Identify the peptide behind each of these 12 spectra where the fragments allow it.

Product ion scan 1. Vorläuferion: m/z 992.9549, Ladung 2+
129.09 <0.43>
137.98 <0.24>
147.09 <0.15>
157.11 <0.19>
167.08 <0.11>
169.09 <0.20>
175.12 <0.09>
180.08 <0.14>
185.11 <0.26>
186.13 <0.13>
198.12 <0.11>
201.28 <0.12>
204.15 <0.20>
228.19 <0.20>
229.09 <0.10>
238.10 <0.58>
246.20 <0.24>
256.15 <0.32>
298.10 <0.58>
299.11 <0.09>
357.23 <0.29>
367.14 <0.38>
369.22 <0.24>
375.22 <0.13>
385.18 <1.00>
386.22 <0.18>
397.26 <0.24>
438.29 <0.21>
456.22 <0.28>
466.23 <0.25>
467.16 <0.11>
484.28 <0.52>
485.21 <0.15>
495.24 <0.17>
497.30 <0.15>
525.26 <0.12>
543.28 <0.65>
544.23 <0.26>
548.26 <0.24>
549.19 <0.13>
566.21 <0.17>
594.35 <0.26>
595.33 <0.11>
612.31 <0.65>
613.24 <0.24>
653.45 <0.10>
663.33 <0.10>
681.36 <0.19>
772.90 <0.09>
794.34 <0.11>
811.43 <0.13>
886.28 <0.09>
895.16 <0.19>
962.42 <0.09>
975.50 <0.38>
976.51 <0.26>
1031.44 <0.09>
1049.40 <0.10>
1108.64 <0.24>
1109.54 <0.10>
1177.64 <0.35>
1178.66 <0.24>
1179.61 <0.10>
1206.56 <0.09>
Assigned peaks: y1 147.09; y2 246.20; y3 375.22; y5 543.28; y10 1109.54; y11 1206.56; b2 185.11; b3 256.15; b4 385.18; b5 484.28; b6 612.31; y1-H2O 129.09; y8-H3PO4 811.43; y11-H3PO4 1108.64; b2-H2O 167.08; b3-H2O 238.10; b4-H2O 367.14; b5-H2O 466.23; b6-H2O 594.35; b7-H3PO4 681.36; b12-H3PO4 1177.64; a2 157.11; a5 456.22; a3 or y2-H2O 228.19; a4 or y3-H2O 357.23; b11-H3PO4²⁺ or y5-H2O 525.26; b4 isotope 386.22; b5 isotope 485.21; y5 isotope 544.23; b6 isotope 613.24; b12-H3PO4 isotope 1178.66
Top candidate: SPAEVKS(ph)PAEAKS(ph)PAEVK
Confidence: firm, 99%
Mods: phosphorylation on S7 and phosphorylation on S13
Elemental formula: C79H135N21O34P2
Organism: Mus musculus
Residues the ladder does not order: S1-P2, A9-S13, P14-A15

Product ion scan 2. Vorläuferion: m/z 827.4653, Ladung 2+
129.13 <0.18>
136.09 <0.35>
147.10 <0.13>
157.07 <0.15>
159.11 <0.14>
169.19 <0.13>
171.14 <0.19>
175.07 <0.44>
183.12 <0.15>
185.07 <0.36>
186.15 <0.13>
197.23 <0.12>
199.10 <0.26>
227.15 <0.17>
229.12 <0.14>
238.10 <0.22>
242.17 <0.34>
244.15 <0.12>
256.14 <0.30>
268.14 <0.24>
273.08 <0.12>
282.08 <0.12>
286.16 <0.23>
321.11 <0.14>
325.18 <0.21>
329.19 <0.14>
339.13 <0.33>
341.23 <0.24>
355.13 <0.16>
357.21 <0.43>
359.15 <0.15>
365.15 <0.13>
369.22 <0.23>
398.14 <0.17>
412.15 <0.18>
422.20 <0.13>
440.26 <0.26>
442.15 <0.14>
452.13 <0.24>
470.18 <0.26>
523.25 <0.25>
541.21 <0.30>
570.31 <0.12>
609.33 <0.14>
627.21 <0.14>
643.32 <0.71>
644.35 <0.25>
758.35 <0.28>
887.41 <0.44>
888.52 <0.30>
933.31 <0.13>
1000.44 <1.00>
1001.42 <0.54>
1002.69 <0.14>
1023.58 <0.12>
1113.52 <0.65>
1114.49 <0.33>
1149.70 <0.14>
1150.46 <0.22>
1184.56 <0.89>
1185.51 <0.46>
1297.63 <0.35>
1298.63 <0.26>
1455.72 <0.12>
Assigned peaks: no assignments
Top candidate: no peptide assigned

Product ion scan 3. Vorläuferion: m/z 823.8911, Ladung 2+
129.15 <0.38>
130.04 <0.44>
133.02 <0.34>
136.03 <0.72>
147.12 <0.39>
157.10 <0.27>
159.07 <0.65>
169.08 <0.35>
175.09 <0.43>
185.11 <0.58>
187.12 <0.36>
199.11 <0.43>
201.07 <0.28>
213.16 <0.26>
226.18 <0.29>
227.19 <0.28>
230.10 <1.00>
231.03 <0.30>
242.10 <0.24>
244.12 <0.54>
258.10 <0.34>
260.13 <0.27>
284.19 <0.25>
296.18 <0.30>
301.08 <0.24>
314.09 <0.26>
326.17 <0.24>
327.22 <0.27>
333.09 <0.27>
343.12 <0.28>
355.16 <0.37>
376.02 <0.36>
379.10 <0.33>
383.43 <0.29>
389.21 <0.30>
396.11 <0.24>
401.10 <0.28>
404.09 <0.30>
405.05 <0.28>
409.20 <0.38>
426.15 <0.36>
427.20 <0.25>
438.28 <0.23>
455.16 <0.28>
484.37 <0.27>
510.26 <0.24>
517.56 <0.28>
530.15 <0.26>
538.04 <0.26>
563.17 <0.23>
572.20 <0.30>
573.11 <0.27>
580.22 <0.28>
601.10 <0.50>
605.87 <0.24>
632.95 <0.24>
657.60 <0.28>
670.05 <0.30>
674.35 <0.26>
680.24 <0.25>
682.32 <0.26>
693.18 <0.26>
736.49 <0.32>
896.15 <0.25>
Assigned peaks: no assignments
Top candidate: unidentified

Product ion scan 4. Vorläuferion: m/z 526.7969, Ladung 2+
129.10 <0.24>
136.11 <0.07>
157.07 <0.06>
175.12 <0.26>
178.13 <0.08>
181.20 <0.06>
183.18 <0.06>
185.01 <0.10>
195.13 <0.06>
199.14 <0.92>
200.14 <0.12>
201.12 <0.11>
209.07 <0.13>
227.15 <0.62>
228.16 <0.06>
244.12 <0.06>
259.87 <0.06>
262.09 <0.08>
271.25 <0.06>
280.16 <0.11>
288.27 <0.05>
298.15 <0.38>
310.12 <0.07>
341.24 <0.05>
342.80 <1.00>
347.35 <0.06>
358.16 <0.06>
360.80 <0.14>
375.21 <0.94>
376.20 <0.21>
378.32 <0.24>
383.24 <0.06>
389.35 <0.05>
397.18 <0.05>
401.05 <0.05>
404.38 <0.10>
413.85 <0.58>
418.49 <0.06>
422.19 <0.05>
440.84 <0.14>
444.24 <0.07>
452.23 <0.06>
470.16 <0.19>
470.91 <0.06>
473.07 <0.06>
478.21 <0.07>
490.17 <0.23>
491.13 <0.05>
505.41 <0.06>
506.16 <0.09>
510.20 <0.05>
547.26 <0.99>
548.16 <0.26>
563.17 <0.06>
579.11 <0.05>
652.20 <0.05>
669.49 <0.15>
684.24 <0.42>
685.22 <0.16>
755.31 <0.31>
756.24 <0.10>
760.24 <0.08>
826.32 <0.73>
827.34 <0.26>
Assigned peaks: y1 175.12; y5 684.24; y5²⁺ 342.80; y6 755.31; y6²⁺ 378.32; y7 826.32; y7²⁺ 413.85; y8²⁺ 470.16; b2 227.15; b3 298.15; y1-H2O 157.07; b2-H2O 209.07; b3-H2O 280.16; b7-H3PO4 652.20; a2 199.14; a4 341.24; y5 isotope 685.22; y6 isotope 756.24; y7 isotope 827.34
Top candidate: LLAALS(ph)TKR
Confidence: good, 85%
Alternatives: LLAALST(ph)KR (speculative, 15%)
Mods: phosphorylation on S6
Elemental formula: C43H82N13O15P
Residues the ladder does not order: L5-K8

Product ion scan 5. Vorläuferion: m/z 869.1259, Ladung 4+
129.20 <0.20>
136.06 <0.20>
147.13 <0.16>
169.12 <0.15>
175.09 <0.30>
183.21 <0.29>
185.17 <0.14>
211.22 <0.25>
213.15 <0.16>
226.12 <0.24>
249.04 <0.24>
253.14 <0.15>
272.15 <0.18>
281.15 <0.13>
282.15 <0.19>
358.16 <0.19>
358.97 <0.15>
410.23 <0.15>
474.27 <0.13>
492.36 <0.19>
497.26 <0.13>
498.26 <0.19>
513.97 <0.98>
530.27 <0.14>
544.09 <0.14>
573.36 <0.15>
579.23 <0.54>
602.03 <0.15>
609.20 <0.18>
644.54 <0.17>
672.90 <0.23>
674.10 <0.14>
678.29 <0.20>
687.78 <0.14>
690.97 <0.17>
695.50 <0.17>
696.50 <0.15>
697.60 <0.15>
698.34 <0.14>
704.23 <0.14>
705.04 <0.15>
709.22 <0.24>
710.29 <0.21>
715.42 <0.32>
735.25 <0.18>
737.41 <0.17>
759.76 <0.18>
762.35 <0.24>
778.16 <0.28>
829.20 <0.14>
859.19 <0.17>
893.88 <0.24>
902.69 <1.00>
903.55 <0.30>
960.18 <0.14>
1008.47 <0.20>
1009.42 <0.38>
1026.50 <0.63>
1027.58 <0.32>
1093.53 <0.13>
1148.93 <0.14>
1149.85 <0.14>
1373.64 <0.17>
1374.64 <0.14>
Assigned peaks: no assignments
Top candidate: unassigned

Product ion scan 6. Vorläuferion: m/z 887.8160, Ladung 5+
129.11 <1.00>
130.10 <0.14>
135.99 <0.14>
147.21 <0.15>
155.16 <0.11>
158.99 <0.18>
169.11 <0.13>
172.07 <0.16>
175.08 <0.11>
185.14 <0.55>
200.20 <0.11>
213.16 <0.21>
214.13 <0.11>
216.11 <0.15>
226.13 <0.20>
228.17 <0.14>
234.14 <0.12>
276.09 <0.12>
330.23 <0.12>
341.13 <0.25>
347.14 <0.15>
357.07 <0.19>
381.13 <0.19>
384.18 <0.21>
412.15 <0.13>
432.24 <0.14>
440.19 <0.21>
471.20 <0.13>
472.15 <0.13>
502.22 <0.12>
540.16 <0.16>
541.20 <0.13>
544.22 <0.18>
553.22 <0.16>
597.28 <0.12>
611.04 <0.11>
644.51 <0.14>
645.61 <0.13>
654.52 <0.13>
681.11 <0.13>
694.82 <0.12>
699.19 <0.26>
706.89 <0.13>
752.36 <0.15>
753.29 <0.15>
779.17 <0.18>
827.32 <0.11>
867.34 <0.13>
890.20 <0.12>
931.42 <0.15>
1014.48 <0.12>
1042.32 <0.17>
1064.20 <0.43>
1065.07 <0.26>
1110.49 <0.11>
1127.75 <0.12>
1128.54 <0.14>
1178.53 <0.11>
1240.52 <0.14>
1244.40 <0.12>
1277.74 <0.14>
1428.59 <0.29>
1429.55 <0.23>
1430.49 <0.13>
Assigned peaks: no assignments
Top candidate: unidentified

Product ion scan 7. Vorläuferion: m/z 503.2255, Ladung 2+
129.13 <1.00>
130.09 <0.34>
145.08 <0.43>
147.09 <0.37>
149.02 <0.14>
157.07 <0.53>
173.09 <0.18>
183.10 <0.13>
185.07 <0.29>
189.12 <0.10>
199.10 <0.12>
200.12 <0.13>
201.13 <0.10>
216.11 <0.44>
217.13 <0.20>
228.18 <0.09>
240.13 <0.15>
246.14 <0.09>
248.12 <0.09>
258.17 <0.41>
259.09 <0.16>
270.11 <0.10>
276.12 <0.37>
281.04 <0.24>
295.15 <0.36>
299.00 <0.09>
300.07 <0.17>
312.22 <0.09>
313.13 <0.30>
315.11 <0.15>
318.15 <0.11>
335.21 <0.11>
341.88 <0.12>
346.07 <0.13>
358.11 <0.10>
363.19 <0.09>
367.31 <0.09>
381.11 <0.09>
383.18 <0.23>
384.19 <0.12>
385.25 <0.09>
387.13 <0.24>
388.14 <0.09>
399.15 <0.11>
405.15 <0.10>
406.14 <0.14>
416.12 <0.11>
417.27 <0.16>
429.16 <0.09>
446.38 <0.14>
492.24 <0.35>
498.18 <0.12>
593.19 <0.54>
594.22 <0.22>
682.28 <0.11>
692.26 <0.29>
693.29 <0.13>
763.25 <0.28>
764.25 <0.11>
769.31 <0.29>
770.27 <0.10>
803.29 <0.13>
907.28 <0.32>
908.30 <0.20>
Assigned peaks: y1 147.09; b4 492.24; b5 593.19; b6 692.26; y1-H2O 129.13; y2-H3PO4 216.11; y3-H3PO4 315.11; y4-H3PO4 416.12; b5 isotope 594.22; b6 isotope 693.29
Top candidate: KS(ph)VPTVS(ph)K
Confidence: tentative, 60%
Alternatives: KSVPT(ph)VS(ph)K (speculative, 20%); KS(ph)VPT(ph)VSK (speculative, 15%)
Organism: Mus musculus

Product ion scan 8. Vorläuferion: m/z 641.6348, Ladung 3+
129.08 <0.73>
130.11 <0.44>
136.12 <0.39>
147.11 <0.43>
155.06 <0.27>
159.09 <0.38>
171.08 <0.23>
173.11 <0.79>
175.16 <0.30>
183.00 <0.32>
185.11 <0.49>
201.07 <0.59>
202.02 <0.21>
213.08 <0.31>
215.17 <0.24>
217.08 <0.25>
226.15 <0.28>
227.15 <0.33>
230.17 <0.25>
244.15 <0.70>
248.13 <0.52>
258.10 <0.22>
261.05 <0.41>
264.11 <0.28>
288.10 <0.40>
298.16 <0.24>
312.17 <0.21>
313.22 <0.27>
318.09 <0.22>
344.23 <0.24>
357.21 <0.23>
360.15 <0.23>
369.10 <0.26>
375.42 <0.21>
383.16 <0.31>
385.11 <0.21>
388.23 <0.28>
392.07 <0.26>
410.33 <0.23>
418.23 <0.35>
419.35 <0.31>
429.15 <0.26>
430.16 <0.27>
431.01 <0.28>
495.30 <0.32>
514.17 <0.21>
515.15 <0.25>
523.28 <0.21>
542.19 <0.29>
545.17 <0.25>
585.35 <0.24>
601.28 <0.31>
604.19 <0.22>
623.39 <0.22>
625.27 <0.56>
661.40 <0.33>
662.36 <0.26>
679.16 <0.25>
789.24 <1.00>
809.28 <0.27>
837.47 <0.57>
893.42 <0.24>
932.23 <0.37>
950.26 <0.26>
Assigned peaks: no assignments
Top candidate: none found

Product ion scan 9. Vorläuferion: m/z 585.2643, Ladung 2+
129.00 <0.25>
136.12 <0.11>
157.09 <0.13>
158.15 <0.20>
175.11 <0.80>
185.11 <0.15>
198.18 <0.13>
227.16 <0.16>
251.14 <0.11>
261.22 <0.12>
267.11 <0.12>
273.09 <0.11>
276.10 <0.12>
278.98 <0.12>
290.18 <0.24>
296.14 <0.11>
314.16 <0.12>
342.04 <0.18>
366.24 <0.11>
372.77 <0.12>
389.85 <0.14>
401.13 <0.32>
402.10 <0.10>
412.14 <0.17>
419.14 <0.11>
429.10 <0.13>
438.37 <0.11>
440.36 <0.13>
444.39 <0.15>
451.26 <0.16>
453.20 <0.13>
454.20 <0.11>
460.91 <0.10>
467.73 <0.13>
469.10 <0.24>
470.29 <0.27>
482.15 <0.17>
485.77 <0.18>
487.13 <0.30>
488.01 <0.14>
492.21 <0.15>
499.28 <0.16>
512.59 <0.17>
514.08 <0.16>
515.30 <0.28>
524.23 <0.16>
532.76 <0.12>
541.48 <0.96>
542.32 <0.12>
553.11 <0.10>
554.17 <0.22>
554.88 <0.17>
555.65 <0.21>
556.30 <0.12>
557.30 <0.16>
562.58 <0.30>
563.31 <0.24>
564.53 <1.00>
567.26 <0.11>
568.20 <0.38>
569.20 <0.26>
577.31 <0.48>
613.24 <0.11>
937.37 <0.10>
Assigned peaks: no assignments
Top candidate: not identified

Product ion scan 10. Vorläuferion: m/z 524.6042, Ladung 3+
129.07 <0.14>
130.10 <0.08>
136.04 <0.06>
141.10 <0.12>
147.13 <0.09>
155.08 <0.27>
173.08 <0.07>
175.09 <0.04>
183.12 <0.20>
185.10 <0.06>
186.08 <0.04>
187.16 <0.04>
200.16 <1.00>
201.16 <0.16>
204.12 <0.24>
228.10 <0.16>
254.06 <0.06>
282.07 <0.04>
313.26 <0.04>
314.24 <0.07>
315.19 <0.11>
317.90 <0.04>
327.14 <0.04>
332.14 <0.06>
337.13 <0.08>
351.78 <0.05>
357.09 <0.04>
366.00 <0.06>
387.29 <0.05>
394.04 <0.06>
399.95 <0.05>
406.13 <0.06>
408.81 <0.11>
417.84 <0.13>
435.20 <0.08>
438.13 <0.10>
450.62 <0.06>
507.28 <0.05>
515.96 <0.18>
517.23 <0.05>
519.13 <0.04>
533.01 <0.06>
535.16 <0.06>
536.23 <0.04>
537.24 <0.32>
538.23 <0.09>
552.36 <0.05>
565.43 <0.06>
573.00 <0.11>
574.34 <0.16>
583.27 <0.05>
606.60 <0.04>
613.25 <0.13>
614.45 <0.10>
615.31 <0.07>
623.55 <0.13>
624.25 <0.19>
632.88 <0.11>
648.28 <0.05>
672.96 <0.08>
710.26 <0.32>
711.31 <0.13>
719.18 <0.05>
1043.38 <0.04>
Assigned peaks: y1 147.13; y2 204.12; y6 613.25; y7 710.26; y8²⁺ 406.13; y10²⁺ 533.01; y11²⁺ 623.55; y12²⁺ 672.96; b2 228.10; b3 327.14; y1-H2O 129.07; y3-NH3 315.19; y11-H3PO4²⁺ 574.34; b5-H3PO4 507.28; a2 200.16; y7 isotope 711.31
Top candidate: NIVT(ph)PRTPPPSQGK
Confidence: fair, 65%
Alternatives: NIVTPRT(ph)PPPSQGK (speculative, 35%)
Organism: Mus musculus

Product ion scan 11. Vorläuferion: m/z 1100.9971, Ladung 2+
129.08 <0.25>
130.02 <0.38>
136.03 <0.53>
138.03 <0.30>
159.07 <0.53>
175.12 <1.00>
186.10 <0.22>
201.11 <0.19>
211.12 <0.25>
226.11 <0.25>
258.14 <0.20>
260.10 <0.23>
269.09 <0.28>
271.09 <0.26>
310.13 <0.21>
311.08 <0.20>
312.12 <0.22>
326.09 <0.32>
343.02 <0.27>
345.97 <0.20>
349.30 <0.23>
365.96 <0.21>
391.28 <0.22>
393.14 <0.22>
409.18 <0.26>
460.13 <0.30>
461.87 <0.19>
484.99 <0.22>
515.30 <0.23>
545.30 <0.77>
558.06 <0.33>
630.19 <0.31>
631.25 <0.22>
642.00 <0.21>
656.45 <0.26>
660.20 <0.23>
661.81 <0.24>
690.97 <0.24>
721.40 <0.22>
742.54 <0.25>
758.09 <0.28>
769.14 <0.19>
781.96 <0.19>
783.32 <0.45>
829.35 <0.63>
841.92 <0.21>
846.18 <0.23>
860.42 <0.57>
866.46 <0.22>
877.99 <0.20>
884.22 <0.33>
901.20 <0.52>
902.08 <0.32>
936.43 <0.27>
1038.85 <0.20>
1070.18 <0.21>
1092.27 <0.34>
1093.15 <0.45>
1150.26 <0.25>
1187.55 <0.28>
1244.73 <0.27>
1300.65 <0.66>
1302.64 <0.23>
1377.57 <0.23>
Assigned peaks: no assignments
Top candidate: unidentified

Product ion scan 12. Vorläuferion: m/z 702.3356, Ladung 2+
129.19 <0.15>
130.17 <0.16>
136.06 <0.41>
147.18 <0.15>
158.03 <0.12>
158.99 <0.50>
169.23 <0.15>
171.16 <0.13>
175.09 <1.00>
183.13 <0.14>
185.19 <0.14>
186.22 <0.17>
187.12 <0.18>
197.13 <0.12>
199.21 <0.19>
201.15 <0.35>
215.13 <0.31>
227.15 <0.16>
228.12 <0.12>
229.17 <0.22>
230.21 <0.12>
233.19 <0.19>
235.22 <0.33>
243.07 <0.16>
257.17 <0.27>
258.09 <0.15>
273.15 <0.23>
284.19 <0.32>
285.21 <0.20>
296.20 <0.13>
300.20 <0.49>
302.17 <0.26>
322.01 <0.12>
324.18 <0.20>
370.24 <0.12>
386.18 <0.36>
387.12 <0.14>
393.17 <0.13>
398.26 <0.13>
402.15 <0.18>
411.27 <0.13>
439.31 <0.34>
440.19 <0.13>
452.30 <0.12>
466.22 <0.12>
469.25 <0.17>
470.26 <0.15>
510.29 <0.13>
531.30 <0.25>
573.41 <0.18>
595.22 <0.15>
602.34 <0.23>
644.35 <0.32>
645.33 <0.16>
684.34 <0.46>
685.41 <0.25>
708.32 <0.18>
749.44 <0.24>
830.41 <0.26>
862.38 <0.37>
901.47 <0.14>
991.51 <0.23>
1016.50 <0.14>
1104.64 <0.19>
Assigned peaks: y1 175.09; y3 531.30; y4 602.34; y5 749.44; y6 862.38; y7 991.51; b1 171.16; b2 284.19
Top candidate: (ac)-KLEELM(ox)ALY(ph)R
Confidence: firm, 98%
Mods: acetylation on the N-terminus, oxidation on M6 and phosphorylation on Y9
Elemental formula: C59H99N14O21PS
Residues the ladder does not order: L8-Y9

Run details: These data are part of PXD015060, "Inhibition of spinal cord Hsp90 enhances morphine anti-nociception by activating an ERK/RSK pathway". Origin (species): Mus musculus. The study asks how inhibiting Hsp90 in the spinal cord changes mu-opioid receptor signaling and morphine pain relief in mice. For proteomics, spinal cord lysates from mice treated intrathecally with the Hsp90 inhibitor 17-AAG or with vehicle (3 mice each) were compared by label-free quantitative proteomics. The instrument used was Orbitrap Fusion Lumos. The fragment scans are low resolution (about ±0.5 m/z).